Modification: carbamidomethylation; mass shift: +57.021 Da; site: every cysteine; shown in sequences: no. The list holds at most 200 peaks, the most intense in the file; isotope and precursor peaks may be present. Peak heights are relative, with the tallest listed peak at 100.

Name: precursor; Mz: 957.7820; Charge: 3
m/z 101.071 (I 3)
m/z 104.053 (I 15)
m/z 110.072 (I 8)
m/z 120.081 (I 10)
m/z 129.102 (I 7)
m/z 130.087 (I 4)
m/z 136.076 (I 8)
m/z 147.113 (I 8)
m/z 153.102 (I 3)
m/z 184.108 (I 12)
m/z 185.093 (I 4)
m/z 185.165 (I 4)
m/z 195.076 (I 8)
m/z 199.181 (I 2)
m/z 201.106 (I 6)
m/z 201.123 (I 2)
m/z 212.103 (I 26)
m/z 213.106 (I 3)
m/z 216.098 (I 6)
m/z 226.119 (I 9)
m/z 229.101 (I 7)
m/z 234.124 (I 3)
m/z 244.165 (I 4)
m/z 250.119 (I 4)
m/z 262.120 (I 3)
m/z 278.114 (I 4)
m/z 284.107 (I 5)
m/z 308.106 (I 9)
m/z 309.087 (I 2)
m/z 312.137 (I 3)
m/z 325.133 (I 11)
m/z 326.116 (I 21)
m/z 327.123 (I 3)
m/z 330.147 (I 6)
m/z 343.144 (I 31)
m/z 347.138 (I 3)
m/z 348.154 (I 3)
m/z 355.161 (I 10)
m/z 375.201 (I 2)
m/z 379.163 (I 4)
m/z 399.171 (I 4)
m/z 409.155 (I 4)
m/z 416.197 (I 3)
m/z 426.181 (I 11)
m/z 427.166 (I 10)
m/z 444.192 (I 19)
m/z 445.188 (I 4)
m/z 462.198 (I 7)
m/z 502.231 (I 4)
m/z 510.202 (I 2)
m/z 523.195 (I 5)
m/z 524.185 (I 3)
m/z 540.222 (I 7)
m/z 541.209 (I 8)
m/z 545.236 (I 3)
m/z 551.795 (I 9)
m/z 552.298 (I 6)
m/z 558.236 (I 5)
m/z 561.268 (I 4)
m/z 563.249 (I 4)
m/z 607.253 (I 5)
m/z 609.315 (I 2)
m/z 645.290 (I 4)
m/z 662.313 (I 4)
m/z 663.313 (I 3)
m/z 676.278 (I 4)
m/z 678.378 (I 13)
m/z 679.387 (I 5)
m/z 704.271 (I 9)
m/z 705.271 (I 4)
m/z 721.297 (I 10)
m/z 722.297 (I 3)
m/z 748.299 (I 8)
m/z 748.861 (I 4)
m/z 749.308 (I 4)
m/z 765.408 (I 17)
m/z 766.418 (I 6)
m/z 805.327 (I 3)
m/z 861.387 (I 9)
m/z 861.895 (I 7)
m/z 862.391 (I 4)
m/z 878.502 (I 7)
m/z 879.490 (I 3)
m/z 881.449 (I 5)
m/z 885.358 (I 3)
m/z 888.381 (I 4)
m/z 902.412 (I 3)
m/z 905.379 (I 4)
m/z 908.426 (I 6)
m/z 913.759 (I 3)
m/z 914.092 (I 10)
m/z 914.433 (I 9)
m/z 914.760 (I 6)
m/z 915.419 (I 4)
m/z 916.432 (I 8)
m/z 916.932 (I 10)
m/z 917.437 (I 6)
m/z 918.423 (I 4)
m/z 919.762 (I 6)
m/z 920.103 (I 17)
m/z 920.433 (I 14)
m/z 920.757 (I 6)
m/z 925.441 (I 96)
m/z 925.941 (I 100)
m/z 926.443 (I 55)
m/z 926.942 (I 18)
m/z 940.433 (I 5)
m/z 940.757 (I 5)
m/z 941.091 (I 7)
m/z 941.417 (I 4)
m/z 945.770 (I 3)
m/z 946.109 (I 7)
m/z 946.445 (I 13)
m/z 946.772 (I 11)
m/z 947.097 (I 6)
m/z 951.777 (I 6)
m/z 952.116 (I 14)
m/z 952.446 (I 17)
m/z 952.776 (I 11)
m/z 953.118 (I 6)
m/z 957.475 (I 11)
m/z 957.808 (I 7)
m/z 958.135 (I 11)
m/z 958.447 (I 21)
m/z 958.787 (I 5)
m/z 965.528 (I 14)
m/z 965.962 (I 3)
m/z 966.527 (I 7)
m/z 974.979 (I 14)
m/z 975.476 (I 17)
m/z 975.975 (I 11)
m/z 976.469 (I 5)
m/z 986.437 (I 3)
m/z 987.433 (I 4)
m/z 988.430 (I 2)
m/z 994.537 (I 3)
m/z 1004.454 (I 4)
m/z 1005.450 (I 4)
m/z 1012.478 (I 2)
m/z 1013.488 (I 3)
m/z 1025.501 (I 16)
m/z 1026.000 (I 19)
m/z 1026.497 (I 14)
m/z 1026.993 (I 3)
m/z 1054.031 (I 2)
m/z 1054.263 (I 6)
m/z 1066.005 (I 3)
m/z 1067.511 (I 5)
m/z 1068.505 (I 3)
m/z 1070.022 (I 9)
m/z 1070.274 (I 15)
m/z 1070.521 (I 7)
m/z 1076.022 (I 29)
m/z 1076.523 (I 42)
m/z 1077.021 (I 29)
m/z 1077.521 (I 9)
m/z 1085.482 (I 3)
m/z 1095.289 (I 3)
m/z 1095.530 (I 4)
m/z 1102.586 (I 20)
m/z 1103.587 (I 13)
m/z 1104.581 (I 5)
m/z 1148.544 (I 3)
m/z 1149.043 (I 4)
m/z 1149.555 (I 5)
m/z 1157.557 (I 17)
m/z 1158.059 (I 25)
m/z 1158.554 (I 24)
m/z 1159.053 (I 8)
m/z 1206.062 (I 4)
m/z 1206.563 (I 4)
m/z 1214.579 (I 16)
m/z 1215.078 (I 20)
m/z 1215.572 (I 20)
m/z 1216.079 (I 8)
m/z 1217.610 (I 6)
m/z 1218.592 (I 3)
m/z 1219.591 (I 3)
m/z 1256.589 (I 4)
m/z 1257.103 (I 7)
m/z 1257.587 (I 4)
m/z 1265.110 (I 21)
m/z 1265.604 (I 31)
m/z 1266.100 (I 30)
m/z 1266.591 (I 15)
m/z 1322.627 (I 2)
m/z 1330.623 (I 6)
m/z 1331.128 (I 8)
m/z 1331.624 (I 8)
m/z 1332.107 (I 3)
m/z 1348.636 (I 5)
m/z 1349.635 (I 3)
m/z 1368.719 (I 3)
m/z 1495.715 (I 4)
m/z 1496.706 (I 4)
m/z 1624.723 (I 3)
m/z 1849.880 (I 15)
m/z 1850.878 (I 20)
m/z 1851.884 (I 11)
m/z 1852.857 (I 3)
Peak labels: 147.11 is y1, 678.38 is y5, 765.41 is y6, 878.50 is y7, 965.53 is y8, 1102.59 is y9, 551.80 is y9 2+, 1217.61 is y10, 609.32 is y10 2+, 1495.72 is y12, 1849.88 is y15, 925.44 is y15 2+, 974.98 is y16 2+, 1025.50 is y17 2+, 1076.02 is y18 2+, 1157.56 is y19 2+, 1214.58 is y20 2+, 1265.11 is y21 2+, 1330.62 is y22 2+, 919.76 is y23 3+, 212.10 is b2, 343.14 is b3, 444.19 is b4, 558.24 is b5, 721.30 is b6, 129.10 is y1-H2O, 130.09 is y1-NH3, 916.43 is y15-H2O 2+, 916.93 is y15-NH3 2+, 965.96 is y16-H2O 2+, 1067.51 is y18-NH3 2+, 1148.54 is y19-H2O 2+, 1206.06 is y20-NH3 2+, 1256.59 is y21-NH3 2+, 195.08 is b2-NH3, 325.13 is b3-H2O, 326.12 is b3-NH3, 426.18 is b4-H2O, 427.17 is b4-NH3, 540.22 is b5-H2O, 541.21 is b5-NH3, 704.27 is b6-NH3, 805.33 is b7-NH3, 905.38 is b8-H2O, 1004.45 is b9-H2O, 184.11 is a2, 416.20 is a4, 951.78 is prec-H2O 3+, 952.12 is prec-NH3 3+, 185.09 is internal SP, 201.11 is internal PM-CO, 201.12 is internal TV, 216.10 is internal TN, 226.12 is internal PQ, 229.10 is internal PM, 250.12 is internal NY-CO, 278.11 is internal NY, 312.14 is internal PMT-H2O, 330.15 is internal PMT, 347.14 is internal MTN, 355.16 is internal PQE, 379.16 is internal TNY, 502.23 is internal PQEF, 510.20 is internal MTNY, 607.25 is internal PMTNY, 748.30 is internal PQEFMD, 101.07 is immonium Q, 104.05 is immonium M, 110.07 is immonium H, 120.08 is immonium F, 136.08 is immonium Y, 213.11 is b2 isotope, 327.12 is b3-NH3 isotope, 552.30 is y9 2+ isotope, 679.39 is y5 isotope, 705.27 is b6-NH3 isotope, 722.30 is b6 isotope, 749.31 is internal PQEFMD isotope, 766.42 is y6 isotope, 917.44 is y15-NH3 2+ isotope, 920.10 is y23 3+ isotope, 920.43 is y23 3+ 2nd isotope, 925.94 is y15 2+ isotope, 926.44 is y15 2+ 2nd isotope, 926.94 is y15 2+ 3rd isotope, 952.45 is prec-NH3 3+ isotope, 952.78 is prec-NH3 3+ 2nd isotope, 953.12 is prec-NH3 3+ 3rd isotope, 966.53 is y8 isotope, 975.48 is y16 2+ isotope, 975.98 is y16 2+ 2nd isotope, 976.47 is y16 2+ 3rd isotope, 1005.45 is b9-H2O isotope, 1026.00 is y17 2+ isotope, 1026.50 is y17 2+ 2nd isotope, 1026.99 is y17 2+ 3rd isotope, 1076.52 is y18 2+ isotope, 1077.02 is y18 2+ 2nd isotope, 1077.52 is y18 2+ 3rd isotope, 1103.59 is y9 isotope, 1104.58 is y9 2nd isotope, 1149.04 is y19-H2O 2+ isotope, 1158.06 is y19 2+ isotope, 1158.55 is y19 2+ 2nd isotope, 1159.05 is y19 2+ 3rd isotope, 1206.56 is y20-NH3 2+ isotope, 1215.08 is y20 2+ isotope, 1215.57 is y20 2+ 2nd isotope, 1216.08 is y20 2+ 3rd isotope, 1265.60 is y21 2+ isotope, 1266.10 is y21 2+ 2nd isotope, 1266.59 is y21 2+ 3rd isotope, 1331.13 is y22 2+ isotope, 1331.62 is y22 2+ 2nd isotope, 1496.71 is y12 isotope, 1850.88 is y15 isotope, 1851.88 is y15 2nd isotope
Top hit: NPMTNYTTVPQEFMDHSISPFMRK
Posterior probability: 0.99
PTMs: none
Chemical formula: C126H191N33O38S3
Precursor mass error: +1.8 ppm
Matched intensity: 77%
Precursor neutral mass: 2870.324 Da

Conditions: The sample was prepared from Homo sapiens. Experimental condition: method: Q Exactive, LC-MS/MS. Proteolytic enzyme: trypsin. Precursor fragmentation: HCD.